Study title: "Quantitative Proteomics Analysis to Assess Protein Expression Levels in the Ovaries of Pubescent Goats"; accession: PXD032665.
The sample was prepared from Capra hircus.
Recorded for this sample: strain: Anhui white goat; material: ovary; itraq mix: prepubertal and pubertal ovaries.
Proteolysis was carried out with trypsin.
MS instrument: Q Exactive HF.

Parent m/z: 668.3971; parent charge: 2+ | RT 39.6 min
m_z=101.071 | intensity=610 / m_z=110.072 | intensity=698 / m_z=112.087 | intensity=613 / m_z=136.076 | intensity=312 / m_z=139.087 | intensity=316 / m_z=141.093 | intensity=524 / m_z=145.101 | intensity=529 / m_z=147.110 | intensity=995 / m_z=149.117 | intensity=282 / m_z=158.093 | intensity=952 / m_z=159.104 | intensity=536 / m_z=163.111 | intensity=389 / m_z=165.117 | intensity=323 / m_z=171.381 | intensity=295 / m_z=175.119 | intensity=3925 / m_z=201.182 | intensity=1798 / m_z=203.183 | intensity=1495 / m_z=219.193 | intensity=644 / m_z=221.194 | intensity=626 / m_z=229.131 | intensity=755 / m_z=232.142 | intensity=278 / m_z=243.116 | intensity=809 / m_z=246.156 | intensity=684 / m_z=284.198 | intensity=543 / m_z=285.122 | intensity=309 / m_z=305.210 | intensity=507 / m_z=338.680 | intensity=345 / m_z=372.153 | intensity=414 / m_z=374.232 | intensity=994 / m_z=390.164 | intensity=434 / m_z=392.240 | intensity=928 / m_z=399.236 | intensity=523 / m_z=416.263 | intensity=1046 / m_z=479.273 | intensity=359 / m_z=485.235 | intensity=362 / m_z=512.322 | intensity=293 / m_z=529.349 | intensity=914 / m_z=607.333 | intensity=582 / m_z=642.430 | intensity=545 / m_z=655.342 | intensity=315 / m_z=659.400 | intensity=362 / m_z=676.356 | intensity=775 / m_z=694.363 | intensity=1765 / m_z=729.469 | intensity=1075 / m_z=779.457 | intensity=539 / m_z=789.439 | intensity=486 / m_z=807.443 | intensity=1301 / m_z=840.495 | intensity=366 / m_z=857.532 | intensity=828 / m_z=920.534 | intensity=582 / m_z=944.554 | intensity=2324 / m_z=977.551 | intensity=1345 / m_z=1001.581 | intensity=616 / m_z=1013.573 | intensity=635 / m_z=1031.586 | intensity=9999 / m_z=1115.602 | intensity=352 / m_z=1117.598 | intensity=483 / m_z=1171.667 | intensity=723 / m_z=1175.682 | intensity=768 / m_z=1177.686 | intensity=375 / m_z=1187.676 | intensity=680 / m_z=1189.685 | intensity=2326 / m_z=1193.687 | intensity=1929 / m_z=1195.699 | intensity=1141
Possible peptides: {"(+304.21)-SSQSLLGLAR": "secure"}
Chemical formula: C50[13C]7H102N17[15N]O18
Calculated monoisotopic mass: 1334.7825 Da
Mass error: -2.1 ppm
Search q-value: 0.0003
Order taken from the database: none
Peak identities: 101.07 immonium Q | 112.09 immonium R-NH3 | 158.09 y1-NH3 | 175.12 y1 | 229.13 y2-NH3 | 246.16 y2 | 284.20 internal LLG | 305.21 intact tag | 392.24 b1 | 399.24 y4-NH3 | 416.26 y4 | 479.27 b2 | 512.32 y5-NH3 | 529.35 y5 | 607.33 b3 | 642.43 y6 | 659.40 parent-H2O 2+ | 676.36 b4-H2O | 694.36 b4 | 729.47 y7 | 779.46 a5 | 789.44 b5-H2O | 807.44 b5 | 840.50 y8-NH3 | 857.53 y8 | 920.53 b6 | 944.55 y9 | 977.55 b7